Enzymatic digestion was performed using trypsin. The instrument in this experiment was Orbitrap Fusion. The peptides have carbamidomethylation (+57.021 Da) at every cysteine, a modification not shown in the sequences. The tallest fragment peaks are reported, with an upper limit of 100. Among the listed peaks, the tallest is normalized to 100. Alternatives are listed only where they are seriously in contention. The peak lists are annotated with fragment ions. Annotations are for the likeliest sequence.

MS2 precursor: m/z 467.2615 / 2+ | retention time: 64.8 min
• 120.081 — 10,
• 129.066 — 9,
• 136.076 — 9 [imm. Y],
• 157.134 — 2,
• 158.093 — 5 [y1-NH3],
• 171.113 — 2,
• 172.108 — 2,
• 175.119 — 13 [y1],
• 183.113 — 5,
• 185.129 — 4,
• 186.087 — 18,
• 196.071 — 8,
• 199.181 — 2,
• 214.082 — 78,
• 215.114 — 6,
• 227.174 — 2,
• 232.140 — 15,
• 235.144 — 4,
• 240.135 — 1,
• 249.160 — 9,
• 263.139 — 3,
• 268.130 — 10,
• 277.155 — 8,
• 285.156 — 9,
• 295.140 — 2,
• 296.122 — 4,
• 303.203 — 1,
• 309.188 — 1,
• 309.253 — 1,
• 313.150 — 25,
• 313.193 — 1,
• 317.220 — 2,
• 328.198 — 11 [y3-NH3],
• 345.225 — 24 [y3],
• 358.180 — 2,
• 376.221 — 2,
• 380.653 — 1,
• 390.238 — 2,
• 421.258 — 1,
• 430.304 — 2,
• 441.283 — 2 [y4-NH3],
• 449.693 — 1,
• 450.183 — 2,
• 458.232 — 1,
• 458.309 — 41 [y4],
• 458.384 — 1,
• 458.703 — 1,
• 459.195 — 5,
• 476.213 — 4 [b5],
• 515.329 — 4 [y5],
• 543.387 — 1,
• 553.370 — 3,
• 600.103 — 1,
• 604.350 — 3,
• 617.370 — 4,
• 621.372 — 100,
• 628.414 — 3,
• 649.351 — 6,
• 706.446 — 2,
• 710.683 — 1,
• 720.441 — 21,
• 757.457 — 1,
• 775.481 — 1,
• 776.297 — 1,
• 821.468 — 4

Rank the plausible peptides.
SPAYGLGLR (0.90)
Probably mixed in: LDYILGLK/2 at m/z 467.78, with 317.220: y3, 430.304: y4, 543.387: y5, 706.446: y6